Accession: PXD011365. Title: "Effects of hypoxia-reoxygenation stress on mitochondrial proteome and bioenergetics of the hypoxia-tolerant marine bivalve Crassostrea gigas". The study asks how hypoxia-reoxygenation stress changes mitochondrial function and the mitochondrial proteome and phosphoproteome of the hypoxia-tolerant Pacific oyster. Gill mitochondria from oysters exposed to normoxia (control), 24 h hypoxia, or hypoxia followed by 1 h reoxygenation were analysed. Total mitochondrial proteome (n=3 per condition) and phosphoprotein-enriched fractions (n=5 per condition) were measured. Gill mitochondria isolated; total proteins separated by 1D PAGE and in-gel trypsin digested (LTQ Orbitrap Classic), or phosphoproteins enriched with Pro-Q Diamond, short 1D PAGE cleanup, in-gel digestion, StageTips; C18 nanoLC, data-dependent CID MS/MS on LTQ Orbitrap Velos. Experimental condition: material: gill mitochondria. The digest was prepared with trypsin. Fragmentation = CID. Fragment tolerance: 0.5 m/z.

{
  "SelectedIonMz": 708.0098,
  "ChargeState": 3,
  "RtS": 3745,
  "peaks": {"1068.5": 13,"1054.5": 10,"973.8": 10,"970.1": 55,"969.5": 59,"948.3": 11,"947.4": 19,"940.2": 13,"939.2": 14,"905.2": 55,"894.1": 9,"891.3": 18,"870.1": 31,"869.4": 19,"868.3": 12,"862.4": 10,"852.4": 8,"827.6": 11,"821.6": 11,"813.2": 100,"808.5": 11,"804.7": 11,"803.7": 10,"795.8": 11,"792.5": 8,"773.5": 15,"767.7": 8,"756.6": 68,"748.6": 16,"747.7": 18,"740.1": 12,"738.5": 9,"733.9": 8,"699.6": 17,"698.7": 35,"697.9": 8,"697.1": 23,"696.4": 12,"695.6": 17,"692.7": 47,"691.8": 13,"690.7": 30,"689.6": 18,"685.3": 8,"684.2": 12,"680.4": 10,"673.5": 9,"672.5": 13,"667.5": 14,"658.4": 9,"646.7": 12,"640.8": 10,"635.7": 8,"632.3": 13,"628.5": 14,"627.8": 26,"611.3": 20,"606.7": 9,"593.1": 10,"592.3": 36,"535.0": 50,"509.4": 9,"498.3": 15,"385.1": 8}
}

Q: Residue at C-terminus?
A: Residue: lysine (K).

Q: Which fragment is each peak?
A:
ion	m/z
b4	385.1
b5	498.3
y9(2+)	535.0
y10(2+)	592.3
b6	611.3
y11(2+)	627.8
y12(2+)	692.7
y13(2+)	756.6
y14(2+)	813.2
y15(2+)	869.4
y16(2+)	905.2
y17(2+)	969.5
b10	1054.5
y9	1068.5

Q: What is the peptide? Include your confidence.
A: ALEALIQEADPGSDYRMDK
Match confidence: 99%

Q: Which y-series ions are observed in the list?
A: y9, y10, y11, y12, y13, y14, y15, y16 and y17.